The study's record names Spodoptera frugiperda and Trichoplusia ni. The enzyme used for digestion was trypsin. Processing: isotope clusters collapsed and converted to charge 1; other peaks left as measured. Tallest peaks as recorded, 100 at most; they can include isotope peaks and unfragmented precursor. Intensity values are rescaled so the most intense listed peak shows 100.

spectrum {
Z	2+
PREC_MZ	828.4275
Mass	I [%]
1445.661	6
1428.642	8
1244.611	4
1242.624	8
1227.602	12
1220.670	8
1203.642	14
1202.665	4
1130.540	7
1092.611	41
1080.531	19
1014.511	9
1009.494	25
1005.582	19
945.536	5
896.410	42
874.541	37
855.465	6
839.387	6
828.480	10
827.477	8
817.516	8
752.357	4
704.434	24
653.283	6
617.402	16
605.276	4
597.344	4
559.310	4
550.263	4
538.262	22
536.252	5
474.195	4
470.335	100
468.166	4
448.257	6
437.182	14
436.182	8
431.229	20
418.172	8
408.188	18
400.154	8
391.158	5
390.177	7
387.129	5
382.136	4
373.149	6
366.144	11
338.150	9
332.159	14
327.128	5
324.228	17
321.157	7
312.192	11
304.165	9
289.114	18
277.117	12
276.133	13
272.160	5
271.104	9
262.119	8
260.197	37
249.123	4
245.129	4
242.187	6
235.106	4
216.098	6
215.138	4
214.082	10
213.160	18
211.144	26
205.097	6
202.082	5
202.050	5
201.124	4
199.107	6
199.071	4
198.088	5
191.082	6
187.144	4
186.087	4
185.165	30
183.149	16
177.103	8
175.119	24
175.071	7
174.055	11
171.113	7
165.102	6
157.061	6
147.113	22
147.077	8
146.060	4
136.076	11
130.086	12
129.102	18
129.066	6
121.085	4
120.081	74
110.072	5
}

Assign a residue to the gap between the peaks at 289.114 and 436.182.
gap=147.068; residue=phenylalanine (F); residue mass=147.068

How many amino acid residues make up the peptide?
Its length is 16 residues.

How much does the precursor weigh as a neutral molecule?
1654.840 Da, where the mass equals 2 times (m/z − 1.00728).

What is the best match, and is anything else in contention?
SSGGFQSMGLSFPILK, confident, 99%

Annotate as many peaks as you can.
147.113  y1
260.197  y2
470.335  y4
617.402  y5
704.434  y6
817.516  y7
874.541  y8
1005.582  y9
1092.611  y10
1220.670  y11
175.071  b2
289.114  b4
436.182  b5
129.102  y1-H2O
130.086  y1-NH3
242.187  y2-H2O
1202.665  y11-H2O
1203.642  y11-NH3
157.061  b2-H2O
214.082  b3-H2O
271.104  b4-H2O
418.172  b5-H2O
147.077  a2
408.188  a5
171.113  int GL
177.103  int GF-CO
183.149  int PI-CO
198.088  int QS-H2O
201.124  int LS
202.082  int SGG
205.097  int GF
211.144  int PI
216.098  int QS
235.106  int SF
245.129  int FP
262.119  int GGF
276.133  int FQ
324.228  int PIL
332.159  int SFP
390.177  int GGFQ
120.081  imm F
121.085  imm F M+1

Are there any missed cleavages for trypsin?
Missed sites: 0.

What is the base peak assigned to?
It is y4 at m/z 470.335: the last 4 residues (PILK), charge 1+.